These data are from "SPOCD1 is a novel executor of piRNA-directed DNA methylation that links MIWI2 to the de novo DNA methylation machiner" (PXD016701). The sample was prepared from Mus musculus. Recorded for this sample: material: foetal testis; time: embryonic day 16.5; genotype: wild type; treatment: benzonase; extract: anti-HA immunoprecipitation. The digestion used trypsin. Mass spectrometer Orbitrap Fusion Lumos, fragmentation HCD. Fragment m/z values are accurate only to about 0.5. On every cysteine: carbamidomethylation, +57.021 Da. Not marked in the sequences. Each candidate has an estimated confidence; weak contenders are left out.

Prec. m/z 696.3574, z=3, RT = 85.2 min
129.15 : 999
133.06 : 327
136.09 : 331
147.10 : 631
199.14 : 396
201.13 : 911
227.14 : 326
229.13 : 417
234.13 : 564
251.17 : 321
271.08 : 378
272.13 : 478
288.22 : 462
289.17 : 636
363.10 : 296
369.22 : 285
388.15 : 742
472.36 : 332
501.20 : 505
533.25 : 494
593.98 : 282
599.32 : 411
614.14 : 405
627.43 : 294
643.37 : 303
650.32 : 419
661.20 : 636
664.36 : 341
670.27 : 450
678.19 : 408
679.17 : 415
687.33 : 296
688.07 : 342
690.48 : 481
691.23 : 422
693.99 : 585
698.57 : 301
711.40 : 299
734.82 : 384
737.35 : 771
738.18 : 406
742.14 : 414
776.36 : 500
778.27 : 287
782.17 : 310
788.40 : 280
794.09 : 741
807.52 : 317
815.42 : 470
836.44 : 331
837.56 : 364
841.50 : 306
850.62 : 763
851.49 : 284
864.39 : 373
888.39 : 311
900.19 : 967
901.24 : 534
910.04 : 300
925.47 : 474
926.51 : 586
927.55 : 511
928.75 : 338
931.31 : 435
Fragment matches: 147.10 y1 +K, 234.13 y2 +S, 363.10 y3 +E, 533.25 y5 +GI, 670.27 y6 +H, 593.98 y10^2+, 650.32 y11^2+ +L, 693.99 y12^2+ +S, 737.35 y13^2+ +S, 794.09 y14^2+ +I, 850.62 y15^2+ +L, 900.19 y16^2+ +V, 289.17 b2 +CK, 388.15 b3 +V, 501.20 b4 +L, 251.17 b4^2+, 788.40 b7 +ISS, 778.27 b13^2+, 133.06 a1, 690.48 parent-H2O^3+
Assignment: CKVLISSLQDCLHGIESK (99%)
Mods: only the fixed ones
Molecular formula: C88H151N25O29S2
Monoisotopic mass: 2086.0551 Da
Taxon: Mus musculus
Observed mass: 2086.050 Da
Order not fixed by the main ion series: C1-K2, Q9-L12, G14-I15